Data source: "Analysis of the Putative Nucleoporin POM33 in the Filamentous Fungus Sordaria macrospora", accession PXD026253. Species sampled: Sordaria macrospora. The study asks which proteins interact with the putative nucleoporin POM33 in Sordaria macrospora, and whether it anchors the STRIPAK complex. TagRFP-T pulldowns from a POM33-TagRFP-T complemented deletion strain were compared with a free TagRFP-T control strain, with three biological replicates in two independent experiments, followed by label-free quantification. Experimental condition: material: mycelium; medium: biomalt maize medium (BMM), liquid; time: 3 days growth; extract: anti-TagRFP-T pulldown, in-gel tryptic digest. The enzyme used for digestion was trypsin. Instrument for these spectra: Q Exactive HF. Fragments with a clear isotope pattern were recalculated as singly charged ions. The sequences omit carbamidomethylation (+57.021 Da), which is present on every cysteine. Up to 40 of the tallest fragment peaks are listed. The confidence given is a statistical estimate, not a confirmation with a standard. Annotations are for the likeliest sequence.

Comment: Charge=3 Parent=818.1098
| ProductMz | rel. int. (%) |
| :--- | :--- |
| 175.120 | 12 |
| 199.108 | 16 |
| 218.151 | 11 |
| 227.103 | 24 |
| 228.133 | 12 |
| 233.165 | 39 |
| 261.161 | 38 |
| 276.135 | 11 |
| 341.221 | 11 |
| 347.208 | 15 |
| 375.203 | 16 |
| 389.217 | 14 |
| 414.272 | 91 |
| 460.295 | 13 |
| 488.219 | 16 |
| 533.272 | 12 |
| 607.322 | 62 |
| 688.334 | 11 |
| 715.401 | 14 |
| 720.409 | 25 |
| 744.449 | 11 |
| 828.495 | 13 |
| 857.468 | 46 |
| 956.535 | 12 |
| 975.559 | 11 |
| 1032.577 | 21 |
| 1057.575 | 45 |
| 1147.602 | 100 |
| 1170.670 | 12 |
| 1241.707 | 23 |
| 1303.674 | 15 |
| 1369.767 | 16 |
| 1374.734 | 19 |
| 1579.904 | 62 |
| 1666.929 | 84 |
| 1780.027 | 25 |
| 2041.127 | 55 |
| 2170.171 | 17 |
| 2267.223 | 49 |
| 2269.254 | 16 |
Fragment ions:
1666.93: y15
607.32: y5
1579.90: y14
2041.13: y19
2267.22: y21
857.47: y7
1057.58: y9
233.17: internal FI-CO
261.16: internal FI
720.41: y6
1780.03: y16
227.10: internal PE
1241.71: y11
2170.17: y20
1369.77: y12
199.11: internal PE-CO
375.20: internal GGFI
488.22: internal PEGGF
175.12: y1
956.54: y8
1170.67: y10
Top candidate: ANPEGGFISPLQALTVHLPATYR - 0.90
Modified residues: none | Cleavages seen: 15 of 22 | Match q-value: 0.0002 | Organism: Sordaria macrospora | Neutral mass: 2451.308 Da | Residues the ladder does not order: A1-N2, G5-F7, P10-L11, P19-Y22